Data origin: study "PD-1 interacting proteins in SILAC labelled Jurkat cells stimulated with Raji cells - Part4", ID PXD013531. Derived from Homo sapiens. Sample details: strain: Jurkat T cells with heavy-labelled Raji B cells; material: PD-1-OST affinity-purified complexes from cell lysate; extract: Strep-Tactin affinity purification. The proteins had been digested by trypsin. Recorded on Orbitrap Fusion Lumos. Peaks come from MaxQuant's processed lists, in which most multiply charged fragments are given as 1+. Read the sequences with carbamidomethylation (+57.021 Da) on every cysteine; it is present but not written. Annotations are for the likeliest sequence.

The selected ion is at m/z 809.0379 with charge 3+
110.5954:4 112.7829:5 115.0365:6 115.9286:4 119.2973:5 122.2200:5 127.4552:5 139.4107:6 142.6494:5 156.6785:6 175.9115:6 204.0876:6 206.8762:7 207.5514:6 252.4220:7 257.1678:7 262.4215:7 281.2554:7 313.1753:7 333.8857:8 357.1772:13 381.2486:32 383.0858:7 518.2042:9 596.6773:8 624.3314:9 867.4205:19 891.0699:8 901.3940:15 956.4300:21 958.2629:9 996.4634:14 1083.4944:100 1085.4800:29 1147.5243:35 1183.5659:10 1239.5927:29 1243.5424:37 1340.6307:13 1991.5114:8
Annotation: y3 381.2486, y5 624.3314, y7 867.4205, b17^2+ 901.3940, b9 956.4300, y8 996.4634, y9 1083.4944, b10 1085.4800, y11 1239.5927, b12 1243.5424, y12 1340.6307
Proposed sequence: SR[Label:13C(6)15N(4)]EQSSEAAETGVSENEENPVR[Label:13C(6)15N(4)] (prob. 0.90)
Elemental formula: C82[13C]12H153N23[15N]8O43 | Theoretical neutral mass: 2424.0904 Da | Precursor mass error: +0.6 ppm | Cleavages seen: 9 of 21 | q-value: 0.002 | Species: Homo sapiens